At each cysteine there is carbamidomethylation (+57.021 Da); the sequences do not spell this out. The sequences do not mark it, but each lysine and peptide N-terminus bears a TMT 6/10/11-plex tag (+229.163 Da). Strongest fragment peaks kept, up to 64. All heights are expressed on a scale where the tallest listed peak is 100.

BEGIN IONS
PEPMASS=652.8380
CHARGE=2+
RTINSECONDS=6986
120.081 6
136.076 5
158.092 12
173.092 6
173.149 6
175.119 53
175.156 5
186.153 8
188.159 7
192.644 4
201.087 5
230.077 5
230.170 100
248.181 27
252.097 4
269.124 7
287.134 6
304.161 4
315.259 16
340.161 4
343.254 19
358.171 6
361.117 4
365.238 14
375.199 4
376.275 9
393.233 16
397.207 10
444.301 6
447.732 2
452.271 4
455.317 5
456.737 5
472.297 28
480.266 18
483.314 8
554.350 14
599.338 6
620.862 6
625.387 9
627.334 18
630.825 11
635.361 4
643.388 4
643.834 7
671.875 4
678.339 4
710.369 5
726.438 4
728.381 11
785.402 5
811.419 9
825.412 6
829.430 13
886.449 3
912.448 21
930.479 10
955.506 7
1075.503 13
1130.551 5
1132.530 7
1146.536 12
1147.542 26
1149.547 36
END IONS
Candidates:
#1 YSFTTTAER, 99%
Chemical formula: C55[13C]4H90N13[15N]O19
Calculated mass: 1303.6611 Da
Precursor error: +0.2 ppm
Backbone bonds with an ion: 8 of 8
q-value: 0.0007
Measured neutral mass: 1303.661 Da
Termini: one end was not made by the enzyme
Residues the ladder does not order: none
Explained peaks: [(175.12, "y1"), (304.16, "y2"), (375.20, "y3"), (678.34, "y6"), (825.41, "y7"), (912.45, "y8"), (393.23, "b1"), (480.27, "b2"), (627.33, "b3"), (728.38, "b4"), (829.43, "b5"), (930.48, "b6"), (1130.55, "b8"), (158.09, "y1-NH3"), (287.13, "y2-NH3"), (358.17, "y3-NH3"), (710.37, "b4-H2O"), (811.42, "b5-H2O"), (365.24, "a1"), (452.27, "a2"), (599.34, "a3"), (643.83, "precursor-H2O²⁺"), (120.08, "imm. F"), (136.08, "imm. Y"), (230.17, "tag ion")]

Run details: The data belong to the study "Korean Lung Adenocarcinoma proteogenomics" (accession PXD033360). Species of origin: Homo sapiens. Sample details: material: lung tissue; clinical group: never-smoker lung adenocarcinoma without EGFR or ALK alteration; extract: tryptic peptides, high-pH reversed-phase fraction, global proteome; fraction: 18. The proteins underwent trypsin digestion. Acquisition details: instrument Q Exactive, fragmentation HCD.